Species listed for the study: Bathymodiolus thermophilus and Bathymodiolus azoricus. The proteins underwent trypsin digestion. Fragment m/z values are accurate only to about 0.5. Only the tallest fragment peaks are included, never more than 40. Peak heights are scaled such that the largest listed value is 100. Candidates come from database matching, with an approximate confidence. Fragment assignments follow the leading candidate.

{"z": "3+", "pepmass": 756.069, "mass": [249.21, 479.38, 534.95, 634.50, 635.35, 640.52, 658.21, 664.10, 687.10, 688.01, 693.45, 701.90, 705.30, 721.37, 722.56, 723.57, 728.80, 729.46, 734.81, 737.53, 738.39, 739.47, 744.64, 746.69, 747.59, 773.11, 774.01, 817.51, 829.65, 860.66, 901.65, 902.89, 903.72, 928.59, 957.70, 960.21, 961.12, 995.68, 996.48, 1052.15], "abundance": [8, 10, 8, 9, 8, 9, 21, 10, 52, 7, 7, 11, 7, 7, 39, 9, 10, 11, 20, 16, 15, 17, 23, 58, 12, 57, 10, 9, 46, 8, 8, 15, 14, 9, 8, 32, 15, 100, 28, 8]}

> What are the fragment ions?
249.21	a(2)
479.38	y(8)++
634.50	y(5)
640.52	y(17)+++
658.21	y(11)++ or y(18)-H2O+++
664.10	y(18)+++
687.10	y(12)++
701.90	y(19)+++
705.30	b(6)-NH3
722.56	y(13)++
729.46	y(6)-H2O
773.11	y(14)++
829.65	y(15)++
860.66	y(7)
902.89	y(16)++
957.70	y(8)
960.21	y(17)++
995.68	y(18)++
1052.15	y(19)++

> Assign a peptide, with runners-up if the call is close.
#1 YLANM[Oxidation]LTAGNDEPIIFALKR (prob. 0.99)

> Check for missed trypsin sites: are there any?
Missed sites: 1, after K19.

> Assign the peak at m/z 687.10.
The ion at m/z 687.10 is y(12)++, corresponding to the last 12 residues (GNDEPIIFALKR), charge 2+.